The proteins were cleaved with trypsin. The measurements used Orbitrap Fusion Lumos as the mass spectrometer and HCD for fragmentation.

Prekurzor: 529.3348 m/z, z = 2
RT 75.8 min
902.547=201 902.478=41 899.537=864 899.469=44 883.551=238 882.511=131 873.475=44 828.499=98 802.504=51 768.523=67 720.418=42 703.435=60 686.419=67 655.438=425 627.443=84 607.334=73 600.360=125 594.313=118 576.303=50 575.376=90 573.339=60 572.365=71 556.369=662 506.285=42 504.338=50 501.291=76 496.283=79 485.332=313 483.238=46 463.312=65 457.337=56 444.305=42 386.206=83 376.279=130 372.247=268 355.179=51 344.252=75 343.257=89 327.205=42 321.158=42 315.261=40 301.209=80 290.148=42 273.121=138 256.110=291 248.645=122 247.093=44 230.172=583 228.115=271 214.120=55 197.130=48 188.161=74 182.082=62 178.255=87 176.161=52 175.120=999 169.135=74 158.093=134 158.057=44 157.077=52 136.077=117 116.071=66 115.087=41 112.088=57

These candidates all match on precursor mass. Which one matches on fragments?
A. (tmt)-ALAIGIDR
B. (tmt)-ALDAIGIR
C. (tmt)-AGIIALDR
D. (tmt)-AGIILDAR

A ((tmt)-ALAIGIDR).

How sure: 0.90
Not ruled out: (tmt)-AALIGIDR 0.05
Interpreted peaks, taking the likeliest candidate:
m/z 112.09: Imm-R-NH3
m/z 158.09: y1-NH3
m/z 175.12: y1
m/z 230.17: whole tag
m/z 273.12: y2-NH3
m/z 290.15: y2
m/z 301.21: b1
m/z 386.21: y3-NH3
m/z 457.34: a3
m/z 485.33: b3
m/z 573.34: y5
m/z 627.44: a5
m/z 655.44: b5
m/z 768.52: b6
m/z 883.55: b7